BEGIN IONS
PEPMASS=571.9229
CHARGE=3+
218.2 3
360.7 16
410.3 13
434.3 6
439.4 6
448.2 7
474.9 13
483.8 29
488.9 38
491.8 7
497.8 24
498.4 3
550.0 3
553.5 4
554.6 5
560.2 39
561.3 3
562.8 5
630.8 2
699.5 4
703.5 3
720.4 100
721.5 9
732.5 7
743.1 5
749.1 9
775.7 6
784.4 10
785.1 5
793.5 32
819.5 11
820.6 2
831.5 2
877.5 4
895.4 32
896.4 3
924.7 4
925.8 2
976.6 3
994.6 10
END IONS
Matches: {"GATSHYDYVC[Carbamidomethyl]NEVAK": "confident, 99%"}
Molecular formula: C73H108N20O26S; Explained intensity: 81%; Cleavages seen: 8 of 14; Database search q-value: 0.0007; Protein: 6,7-dimethyl-8-ribityllumazine synthase (ribH, A6QHU9); Organism: Staphylococcus aureus; Order taken from the database: G1-A2, S4-D7, N11-V13
Assigned peaks:
- y2, 218.2
- y5, 560.2
- y6, 720.4
- y6^2, 360.7
- y7, 819.5
- y7^2, 410.3
- y8^2, 491.8
- y12^2, 743.1
- y13^2, 793.5
- b7, 732.5
- b8, 895.4
- b8^2, 448.2
- b9, 994.6
- b9^2, 497.8
- b13^2, 749.1
- b14^2, 784.4
- y6-17, 703.5
- b8-18, 877.5
- b8-18^2, 439.4
- b9-18, 976.6
- b9-18^2, 488.9
- y5 M+1, 561.3
- y6 M+1, 721.5
- y7 M+1, 820.6
- b8 M+1, 896.4

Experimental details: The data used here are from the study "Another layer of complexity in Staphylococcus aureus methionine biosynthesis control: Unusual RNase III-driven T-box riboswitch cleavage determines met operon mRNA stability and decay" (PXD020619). The origin of the sample is Staphylococcus aureus subsp. aureus str. Newman. Conditions of this sample: strain: Newman; material: cells; medium: chemically defined medium without methionine; treatment: methionine addition after methionine deprivation; dose: 10 mM methionine. Protein digestion was performed with trypsin. Fragment masses are of low resolution, good to about 0.5 m/z.